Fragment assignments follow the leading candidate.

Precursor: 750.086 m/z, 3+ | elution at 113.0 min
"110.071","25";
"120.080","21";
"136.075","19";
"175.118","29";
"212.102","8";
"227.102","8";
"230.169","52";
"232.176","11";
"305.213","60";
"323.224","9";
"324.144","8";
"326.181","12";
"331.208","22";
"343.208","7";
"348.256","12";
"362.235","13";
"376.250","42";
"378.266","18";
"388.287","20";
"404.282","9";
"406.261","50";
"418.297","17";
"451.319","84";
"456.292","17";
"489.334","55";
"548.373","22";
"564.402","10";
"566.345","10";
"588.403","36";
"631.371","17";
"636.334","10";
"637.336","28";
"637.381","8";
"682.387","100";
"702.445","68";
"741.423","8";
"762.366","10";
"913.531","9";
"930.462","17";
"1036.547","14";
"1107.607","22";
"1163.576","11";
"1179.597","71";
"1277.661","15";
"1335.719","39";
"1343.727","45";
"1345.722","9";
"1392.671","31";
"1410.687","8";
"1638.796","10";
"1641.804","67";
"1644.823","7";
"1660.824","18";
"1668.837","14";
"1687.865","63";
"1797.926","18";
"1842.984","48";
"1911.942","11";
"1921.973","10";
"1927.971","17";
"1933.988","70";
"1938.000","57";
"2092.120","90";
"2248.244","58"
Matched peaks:
* 136.075 = immonium Y
* 305.213 = tag ion
* 378.266 = a1+
* 406.261 = b1+
* 451.319 = y1+
* 566.345 = y2+
* 631.371 = b4+
* 637.381 = y3+
* 913.531 = y5+
* 1277.661 = y8+
* 1335.719 = b10+
* 1797.926 = b14+
* 1842.984 = y14+
* 2248.244 = parent+
Peptide: [+304.2071]-TPAGLQVLNDYLADK[+304.2071] and a sodium ion in place of a proton (+21.982 Da), position not fixed by the fragments, 90%
Precursor neutral mass: 2247.236 Da

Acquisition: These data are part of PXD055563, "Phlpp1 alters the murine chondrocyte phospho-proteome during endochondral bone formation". Source organism: Mus musculus. Sample details: material: chondrocytes; extract: total protein (unenriched); fraction: 10. Proteolysis: trypsin. Instrument = Orbitrap Fusion Lumos.